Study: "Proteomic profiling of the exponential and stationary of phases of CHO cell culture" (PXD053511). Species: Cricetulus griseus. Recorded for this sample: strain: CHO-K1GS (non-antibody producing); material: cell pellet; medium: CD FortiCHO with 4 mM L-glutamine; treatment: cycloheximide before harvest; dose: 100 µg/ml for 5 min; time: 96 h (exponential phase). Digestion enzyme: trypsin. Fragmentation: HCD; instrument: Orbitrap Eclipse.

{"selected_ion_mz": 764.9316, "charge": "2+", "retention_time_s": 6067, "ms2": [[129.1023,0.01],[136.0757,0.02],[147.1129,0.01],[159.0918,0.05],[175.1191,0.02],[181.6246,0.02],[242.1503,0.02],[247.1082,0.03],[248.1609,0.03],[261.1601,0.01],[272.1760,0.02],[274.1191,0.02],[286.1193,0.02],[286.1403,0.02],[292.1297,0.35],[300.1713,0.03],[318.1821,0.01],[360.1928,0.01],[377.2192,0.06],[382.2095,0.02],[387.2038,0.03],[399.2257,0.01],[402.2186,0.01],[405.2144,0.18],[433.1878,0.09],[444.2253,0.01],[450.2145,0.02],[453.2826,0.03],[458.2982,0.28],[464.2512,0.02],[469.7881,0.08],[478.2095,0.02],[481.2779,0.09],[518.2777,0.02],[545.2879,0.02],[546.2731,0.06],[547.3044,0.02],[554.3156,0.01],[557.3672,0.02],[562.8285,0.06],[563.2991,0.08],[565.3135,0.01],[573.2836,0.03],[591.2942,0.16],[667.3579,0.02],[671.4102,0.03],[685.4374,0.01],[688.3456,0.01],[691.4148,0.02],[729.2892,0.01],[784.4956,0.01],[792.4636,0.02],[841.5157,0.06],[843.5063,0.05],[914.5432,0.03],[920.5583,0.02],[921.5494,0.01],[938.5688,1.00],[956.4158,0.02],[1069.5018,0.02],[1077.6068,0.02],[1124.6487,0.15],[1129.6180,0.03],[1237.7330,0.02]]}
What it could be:
1. SGFLWPGLNVPLTK: very strong
Modified residues: none; Formula: C74H113N17O18; Protein: Small ribosomal subunit protein uS5m (Mrps5, G3H025); Position in protein: 138-151; Organism: Cricetulus griseus; Measured neutral mass: 1527.849 Da; Order taken from the database: S1-F3, P11-L12
Assignments:
  129.1023 y1-H2O+
  147.1129 y1+
  159.0918 imm W
  248.1609 y2+
  261.1601 internal FL
  272.1760 internal LW-CO
  274.1191 b3-H2O+
  292.1297 b3+
  300.1713 internal LW
  318.1821 internal GFL
  377.2192 a4+
  382.2095 internal PGLN
  387.2038 b4-H2O+
  405.2144 b4+
  458.2982 y4+
  469.7881 y9++
  481.2779 internal PGLNV
  554.3156 y10-NH3++
  557.3672 y5+
  562.8285 y10++
  563.2991 a5+
  573.2836 b5-H2O+
  591.2942 b5+
  671.4102 y6+
  688.3456 b6+
  784.4956 y7+
  841.5157 y8+
  920.5583 y9-H2O+
  921.5494 y9-NH3+
  938.5688 y9+
  1124.6487 y10+
  1237.7330 y11+
Probable second peptide in the scan: IQVPNC[+57.0215]DEIFYAGTGNLLLR, charge 3, m/z 765.06; its peaks: y1+ 175.1191, b2+ 242.1503, y6+ 685.4374, y8+ 843.5063, y9+ 914.5432, b8+ 956.4158, b9+ 1069.5018, y10+ 1077.6068